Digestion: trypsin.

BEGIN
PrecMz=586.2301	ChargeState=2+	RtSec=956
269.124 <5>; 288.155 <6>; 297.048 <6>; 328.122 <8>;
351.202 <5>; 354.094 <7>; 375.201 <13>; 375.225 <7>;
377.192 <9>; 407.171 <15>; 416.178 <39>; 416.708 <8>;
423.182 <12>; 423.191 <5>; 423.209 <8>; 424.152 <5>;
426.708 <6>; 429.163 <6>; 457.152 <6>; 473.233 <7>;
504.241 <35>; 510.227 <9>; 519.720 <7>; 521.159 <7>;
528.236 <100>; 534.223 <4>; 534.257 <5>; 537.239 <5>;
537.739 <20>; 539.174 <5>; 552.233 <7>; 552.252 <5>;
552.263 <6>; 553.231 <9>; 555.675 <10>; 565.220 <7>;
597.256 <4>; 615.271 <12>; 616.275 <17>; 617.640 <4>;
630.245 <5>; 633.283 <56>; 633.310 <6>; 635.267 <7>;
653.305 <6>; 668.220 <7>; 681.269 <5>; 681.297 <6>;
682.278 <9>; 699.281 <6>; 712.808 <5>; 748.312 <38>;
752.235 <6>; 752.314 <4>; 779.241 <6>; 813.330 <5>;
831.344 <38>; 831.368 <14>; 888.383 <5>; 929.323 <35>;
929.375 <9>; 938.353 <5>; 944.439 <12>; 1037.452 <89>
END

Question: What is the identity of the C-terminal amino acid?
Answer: Arginine (R)

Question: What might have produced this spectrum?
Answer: ELT[Phospho]DEEAER
ID confidence: 0.99

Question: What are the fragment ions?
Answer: 633.283 -> y5 | 416.178 -> y7-H3PO4++ | 831.344 -> y7-H3PO4 | 748.312 -> y6 | 929.323 -> y7 | 504.241 -> y4 | 375.201 -> y3 | 615.271 -> y5-H2O | 944.439 -> y8-H3PO4 | 521.159 -> b4-H2O | 668.220 -> b5 | 779.241 -> b6-H2O | 699.281 -> b6-H3PO4 | 424.152 -> b3 | 537.239 -> prec-H3PO4++ | 539.174 -> b4

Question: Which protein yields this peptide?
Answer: Nuclear migration protein nudC (NUDC, Q9Y266), residues 106 to 114.

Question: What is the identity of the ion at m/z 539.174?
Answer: m/z 539.174 corresponds to b4, i.e. the first 4 residues (ELTD), charge 1+.